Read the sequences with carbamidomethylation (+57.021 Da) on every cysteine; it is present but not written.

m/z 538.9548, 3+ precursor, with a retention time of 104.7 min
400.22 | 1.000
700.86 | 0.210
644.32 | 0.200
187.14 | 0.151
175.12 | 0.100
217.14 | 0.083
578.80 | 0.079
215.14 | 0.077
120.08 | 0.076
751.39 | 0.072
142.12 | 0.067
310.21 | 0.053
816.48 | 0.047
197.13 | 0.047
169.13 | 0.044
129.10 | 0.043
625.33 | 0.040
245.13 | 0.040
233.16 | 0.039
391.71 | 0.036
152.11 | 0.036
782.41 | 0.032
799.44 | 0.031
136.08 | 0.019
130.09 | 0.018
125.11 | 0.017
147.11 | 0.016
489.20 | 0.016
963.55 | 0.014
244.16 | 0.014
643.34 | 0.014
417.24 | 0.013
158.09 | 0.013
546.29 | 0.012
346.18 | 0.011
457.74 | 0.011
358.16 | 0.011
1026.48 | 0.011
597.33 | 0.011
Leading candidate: LTIMIEDPRELER
Conf.: 0.99
Elemental formula: C69H119N19O23S
Monoisotopic mass: 1613.8447 Da
Mass error: -1.3 ppm
Matched intensity: 83%
Bond coverage: 9 of 12
Observed mass: 1613.843 Da
Order not fixed by the main ion series: I5-E6, P8-R9, L11-E12
Identified fragments: y1-NH3 (158.09), y1 (175.12), a2 (187.14), b2-H2O (197.13), b2 (215.14), int(IM-CO) (217.14), int(IM) (245.13), b3-H2O (310.21), int(TIM) (346.18), int(IED) (358.16), y6-NH3(2+) (391.71), y6(2+) (400.22), y3 (417.24), y7(2+) (457.74), int(MIED) (489.20), y4 (546.29), y9(2+) (578.80), int(PRELE) (625.33), y10(2+) (644.32), y11(2+) (700.86), y12(2+) (751.39), y6-NH3 (782.41), y6 (799.44), y8-NH3 (1026.48)

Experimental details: Recorded for this sample: organism: Arabidopsis thaliana; strain: Col-0; material: purified chloroplasts from rosette leaves; time: about 9 weeks after sowing; medium: potting mix, short day (10 h light); extract: PreOmics iST lysis, S-trap tryptic digest. Digestion of the proteins employed trypsin. Acquired on Q Exactive HF with HCD.